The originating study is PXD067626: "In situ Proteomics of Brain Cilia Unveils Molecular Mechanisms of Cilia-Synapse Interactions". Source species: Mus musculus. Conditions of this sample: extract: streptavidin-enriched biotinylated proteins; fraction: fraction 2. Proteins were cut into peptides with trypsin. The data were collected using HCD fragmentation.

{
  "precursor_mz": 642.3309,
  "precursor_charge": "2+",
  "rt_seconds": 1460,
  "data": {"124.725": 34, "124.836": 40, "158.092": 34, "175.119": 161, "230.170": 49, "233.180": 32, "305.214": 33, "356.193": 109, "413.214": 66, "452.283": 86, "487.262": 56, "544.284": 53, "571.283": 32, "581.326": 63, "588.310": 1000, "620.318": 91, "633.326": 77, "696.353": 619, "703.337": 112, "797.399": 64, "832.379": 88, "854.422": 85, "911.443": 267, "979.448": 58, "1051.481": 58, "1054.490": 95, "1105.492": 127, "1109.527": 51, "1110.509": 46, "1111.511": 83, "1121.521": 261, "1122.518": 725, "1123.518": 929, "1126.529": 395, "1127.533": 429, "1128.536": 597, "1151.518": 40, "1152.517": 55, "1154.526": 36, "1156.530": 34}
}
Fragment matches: 175.119 -> y1 +R, 487.262 -> y5, 588.310 -> y6 +T, 703.337 -> y7 +D, 832.379 -> y8 +E, 452.283 -> b1 +[+304.2071]-F, 581.326 -> b2 +E, 696.353 -> b3 +D, 797.399 -> b4 +T, 854.422 -> b5 +G, 911.443 -> b6 +G, 158.092 -> y1-NH3, 356.193 -> y3-NH3, 413.214 -> y4-NH3, 571.283 -> y6-NH3, 633.326 -> precursor-H2O(2+), 305.214 -> tag ion
Best hit: [+304.2071]-FEDTGGPTR
P(correct): 99%
Mods: a TMTpro tag on the N-terminus; Chemical formula: C49[13C]7H87N13[15N]2O19; Intensity explained: 41%; Backbone bonds with an ion: 7 of 8